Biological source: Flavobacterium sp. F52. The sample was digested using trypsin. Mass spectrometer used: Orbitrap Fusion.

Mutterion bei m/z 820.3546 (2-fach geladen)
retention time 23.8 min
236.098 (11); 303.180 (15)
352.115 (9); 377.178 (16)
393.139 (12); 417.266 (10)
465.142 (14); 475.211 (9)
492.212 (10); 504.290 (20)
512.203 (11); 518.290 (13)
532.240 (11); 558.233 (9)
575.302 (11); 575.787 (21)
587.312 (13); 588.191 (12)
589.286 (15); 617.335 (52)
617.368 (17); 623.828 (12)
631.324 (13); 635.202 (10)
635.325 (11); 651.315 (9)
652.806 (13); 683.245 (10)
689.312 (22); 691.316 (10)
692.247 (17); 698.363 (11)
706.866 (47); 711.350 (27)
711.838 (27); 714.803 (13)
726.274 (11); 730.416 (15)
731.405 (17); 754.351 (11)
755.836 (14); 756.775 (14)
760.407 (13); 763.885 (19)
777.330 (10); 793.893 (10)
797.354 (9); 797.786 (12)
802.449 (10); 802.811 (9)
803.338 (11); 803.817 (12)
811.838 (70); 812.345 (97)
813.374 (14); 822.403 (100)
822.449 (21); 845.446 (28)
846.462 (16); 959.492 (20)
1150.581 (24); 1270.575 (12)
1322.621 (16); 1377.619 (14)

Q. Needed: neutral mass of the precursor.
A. 1638.695 Da, from (m/z − 1.00728) × 2.

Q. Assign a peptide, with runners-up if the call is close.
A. MMSDSENDLNSLQR
Match confidence: near certain, 99%
Alternatives: none in contention

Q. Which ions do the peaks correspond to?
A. 303.180 (y2); 617.335 (y5); 730.416 (y6); 845.446 (y7); 959.492 (y8); 1377.619 (y12); 689.312 (y12^2+); 465.142 (b4); 811.838 (prec-NH3^2+); 812.345 (prec-NH3^2+ iso1)